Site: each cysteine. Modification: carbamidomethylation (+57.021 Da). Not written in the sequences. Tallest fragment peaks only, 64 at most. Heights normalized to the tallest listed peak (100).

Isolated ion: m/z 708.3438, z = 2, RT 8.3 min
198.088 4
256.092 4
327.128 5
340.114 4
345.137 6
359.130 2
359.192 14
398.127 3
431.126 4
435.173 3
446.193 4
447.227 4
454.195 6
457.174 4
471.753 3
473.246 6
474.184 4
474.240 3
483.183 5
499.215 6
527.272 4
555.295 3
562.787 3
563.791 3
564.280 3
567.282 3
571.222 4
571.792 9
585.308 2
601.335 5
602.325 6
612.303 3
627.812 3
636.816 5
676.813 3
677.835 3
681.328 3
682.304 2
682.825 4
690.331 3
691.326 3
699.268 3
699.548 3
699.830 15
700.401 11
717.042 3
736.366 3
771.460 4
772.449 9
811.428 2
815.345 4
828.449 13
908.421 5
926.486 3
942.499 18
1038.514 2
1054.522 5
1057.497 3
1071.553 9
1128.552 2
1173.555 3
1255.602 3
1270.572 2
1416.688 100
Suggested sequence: GSEAENGAVKNPDK - 99%
Elemental formula: C57H94N18O24 | Theoretical neutral mass: 1414.6688 Da | Precursor error: +3.0 ppm | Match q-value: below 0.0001
Peak labels: {"b3-H2O": 256.092, "b4-H2O": 327.128, "b4": 345.137, "y3": 359.192, "y9^2+": 471.753, "b5": 474.184, "y10-H2O^2+": 527.272, "y11-H2O^2+": 562.787, "y11^2+": 571.792, "y5": 601.335, "y12-NH3^2+": 627.812, "b8-NH3": 699.268, "prec-NH3^2+": 699.830, "y6": 700.401, "y8-NH3": 811.428, "b9": 815.345, "y8": 828.449, "y9": 942.499, "y10-NH3": 1054.522, "b11": 1057.497, "y10": 1071.553}

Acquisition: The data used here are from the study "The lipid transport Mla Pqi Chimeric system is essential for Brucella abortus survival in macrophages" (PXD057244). The specimen is from Brucella abortus. The sample: material: cell lysate; extract: Strep-tag affinity pull-down of MpcA (MagStrep XT beads). The digestion used trypsin. Instrument = timsTOF Pro.